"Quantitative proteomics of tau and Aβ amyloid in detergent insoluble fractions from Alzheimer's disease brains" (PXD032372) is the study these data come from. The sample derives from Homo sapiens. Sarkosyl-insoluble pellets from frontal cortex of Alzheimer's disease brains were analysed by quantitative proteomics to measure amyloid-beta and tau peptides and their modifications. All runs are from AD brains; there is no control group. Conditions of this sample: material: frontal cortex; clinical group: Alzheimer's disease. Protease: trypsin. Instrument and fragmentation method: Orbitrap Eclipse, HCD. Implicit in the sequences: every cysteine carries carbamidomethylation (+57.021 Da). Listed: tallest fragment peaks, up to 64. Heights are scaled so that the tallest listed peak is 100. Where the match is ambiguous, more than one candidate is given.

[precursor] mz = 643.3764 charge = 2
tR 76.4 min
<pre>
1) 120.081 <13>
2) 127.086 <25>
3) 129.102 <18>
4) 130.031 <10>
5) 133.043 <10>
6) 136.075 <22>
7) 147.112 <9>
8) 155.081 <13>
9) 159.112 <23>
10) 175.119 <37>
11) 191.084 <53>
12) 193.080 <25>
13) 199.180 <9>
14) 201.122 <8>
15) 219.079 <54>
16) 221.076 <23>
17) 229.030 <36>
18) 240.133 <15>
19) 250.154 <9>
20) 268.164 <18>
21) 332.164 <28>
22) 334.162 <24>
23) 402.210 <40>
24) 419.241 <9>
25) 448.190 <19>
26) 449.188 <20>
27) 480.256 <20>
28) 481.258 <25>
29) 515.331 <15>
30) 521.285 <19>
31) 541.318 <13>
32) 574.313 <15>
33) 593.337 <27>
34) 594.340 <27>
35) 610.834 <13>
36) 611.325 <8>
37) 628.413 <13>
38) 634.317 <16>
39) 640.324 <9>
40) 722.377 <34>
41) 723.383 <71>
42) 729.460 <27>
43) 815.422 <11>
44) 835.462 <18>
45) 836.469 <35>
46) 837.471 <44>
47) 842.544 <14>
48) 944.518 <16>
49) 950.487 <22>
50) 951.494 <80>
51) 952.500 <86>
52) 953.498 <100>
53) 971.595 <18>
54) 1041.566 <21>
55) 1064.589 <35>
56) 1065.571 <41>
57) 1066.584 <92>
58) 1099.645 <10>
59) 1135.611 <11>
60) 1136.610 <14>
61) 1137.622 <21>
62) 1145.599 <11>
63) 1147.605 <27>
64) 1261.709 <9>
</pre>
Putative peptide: SVQELTIVLQR
ID confidence: highly likely, 90%
PTMs: none
Calculated monoisotopic mass: 1284.7402 Da
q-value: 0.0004
Residues whose order the peaks leave open: S1-V2, V8-Q10
Peak assignments:
159.112 → a2
175.119 → y1
515.331 → y4
541.318 → y9-H2O++
628.413 → y5
640.324 → b6-H2O
729.460 → y6
842.544 → y7
971.595 → y8
1099.645 → y9